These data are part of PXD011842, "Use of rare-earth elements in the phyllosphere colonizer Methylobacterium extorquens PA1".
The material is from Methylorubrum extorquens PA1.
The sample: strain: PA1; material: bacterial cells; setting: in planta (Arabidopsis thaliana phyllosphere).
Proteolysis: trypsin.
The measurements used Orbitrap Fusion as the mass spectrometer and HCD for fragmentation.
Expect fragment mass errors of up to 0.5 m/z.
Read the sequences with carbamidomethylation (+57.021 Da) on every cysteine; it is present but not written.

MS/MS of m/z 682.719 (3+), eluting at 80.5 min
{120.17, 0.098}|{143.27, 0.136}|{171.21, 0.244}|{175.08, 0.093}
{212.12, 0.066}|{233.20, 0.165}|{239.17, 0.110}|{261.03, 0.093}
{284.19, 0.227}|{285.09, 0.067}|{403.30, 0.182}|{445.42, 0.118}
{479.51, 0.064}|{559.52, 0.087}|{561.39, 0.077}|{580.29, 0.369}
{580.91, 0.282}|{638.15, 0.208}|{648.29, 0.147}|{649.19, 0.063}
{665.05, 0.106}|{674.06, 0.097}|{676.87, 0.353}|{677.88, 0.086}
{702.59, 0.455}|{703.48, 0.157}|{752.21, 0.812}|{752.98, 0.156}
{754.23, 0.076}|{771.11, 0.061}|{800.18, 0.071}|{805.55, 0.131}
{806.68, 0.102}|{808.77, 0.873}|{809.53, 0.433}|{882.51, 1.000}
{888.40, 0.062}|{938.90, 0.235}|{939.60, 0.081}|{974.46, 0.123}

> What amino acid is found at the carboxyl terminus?
Arginine, written R.

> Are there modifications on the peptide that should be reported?
No reportable modification.

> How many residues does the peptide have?
It contains 18 residues.

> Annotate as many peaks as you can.
808.77 is y14^2, 752.21 is y13^2, 702.59 is y12^2, 580.29 is y10^2, 676.87 is precursor-18^3, 171.21 is b2, 938.90 is y16^2, 284.19 is b3, 638.15 is y11^2, 403.30 is a4, 974.46 is y17^2, 120.17 is Imm-F, 175.08 is y1

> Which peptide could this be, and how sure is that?
* VALFLVEDGVVRPVVYDR, 0.99

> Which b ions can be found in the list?
b2 and b3.

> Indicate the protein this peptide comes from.
Putative periplasmic glucan biosynthesis protein (Tat pathway signal) (TK0001_1868, A0A2N9AMU5), residues 134 to 151; number of other genes with the same peptide: 2.

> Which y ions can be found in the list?
y1, y10, y11, y12, y13, y14, y16 and y17.

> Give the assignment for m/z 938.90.
m/z 938.90 is due to y16^2, that is, the last 16 residues (LFLVEDGVVRPVVYDR), charge 2+.